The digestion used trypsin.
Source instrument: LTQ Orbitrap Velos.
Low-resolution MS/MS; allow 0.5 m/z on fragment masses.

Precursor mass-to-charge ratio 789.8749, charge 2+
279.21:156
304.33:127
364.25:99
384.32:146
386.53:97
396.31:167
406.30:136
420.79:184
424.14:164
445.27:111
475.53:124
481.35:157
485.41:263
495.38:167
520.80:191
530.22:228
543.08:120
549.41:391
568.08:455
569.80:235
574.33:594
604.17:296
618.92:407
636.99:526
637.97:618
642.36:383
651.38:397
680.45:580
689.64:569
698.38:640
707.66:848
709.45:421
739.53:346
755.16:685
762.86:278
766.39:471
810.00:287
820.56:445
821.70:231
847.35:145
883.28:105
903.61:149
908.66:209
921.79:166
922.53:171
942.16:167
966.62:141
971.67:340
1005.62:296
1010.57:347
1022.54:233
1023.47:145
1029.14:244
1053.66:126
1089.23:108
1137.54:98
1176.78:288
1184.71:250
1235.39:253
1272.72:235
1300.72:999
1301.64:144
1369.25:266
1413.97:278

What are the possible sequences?
NRDSSFLTTDYIF - confident

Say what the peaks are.
y2 279.21, b3 386.53, a4 445.27, b12++ or b6 707.66, b7 820.56, b7 isotope 821.70, b8-H2O 903.61, b9-NH3 1005.62, b9 1022.54, b9 isotope 1023.47, b10 1137.54, b11 1300.72, b11 isotope 1301.64, b12 1413.97

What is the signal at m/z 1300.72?
The ion at m/z 1300.72 is b11, corresponding to the first 11 residues (NRDSSFLTTDY), charge 1+.

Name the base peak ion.
m/z 1300.72 corresponds to b11, i.e. the first 11 residues (NRDSSFLTTDY), charge 1+.